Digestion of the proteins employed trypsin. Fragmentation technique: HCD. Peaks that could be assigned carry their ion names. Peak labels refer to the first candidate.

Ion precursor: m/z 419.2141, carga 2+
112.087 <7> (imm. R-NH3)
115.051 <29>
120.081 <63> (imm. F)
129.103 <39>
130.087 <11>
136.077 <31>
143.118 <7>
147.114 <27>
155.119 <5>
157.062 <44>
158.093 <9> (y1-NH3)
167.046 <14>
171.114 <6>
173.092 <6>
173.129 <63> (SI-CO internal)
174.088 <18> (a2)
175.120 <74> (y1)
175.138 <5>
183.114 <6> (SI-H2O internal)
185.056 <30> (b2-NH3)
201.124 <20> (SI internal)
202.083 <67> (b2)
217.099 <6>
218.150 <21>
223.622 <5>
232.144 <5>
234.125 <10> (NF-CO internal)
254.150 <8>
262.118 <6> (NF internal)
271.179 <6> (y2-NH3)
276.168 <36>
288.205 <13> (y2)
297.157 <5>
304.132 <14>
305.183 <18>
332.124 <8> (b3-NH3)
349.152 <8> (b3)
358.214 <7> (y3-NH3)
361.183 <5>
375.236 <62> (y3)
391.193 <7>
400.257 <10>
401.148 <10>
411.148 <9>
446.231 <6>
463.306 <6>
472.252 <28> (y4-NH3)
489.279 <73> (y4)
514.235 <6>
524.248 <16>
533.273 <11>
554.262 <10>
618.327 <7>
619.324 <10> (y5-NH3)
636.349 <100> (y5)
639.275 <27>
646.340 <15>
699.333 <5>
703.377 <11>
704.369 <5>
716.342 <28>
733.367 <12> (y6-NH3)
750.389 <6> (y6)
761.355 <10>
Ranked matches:
  SNFNSIR - strong, 95%
  SNFNSLR - very weak, 5%
Mods: none | Formula: C35H56N12O12 | Theoretical neutral mass: 836.4141 Da | Precursor error: -0.5 ppm | Intensity explained: 56% | Bonds covered: 6 of 6 | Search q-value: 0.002 | Order not shown by the fragments: none